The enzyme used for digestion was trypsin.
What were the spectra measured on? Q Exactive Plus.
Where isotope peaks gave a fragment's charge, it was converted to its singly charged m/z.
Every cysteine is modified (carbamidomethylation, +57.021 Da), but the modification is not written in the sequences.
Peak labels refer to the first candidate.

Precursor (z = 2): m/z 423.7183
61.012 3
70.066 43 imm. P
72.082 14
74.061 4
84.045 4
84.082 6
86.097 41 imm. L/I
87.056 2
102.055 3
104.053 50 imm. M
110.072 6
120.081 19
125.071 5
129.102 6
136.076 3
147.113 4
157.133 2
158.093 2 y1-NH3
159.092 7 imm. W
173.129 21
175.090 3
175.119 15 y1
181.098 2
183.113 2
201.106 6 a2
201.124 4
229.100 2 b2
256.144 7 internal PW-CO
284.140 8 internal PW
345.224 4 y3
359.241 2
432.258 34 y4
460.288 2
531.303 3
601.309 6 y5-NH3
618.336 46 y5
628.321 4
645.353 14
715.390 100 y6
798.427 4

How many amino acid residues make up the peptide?
It has 7 residues.

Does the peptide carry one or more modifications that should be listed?
No modifications to list.

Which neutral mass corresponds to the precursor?
Multiplying (m/z − 1.00728) by 2 gives a neutral mass of 845.422 Da.

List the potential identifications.
MPWSGLR
Assignment confidence: almost certain, 98%
Competing matches: none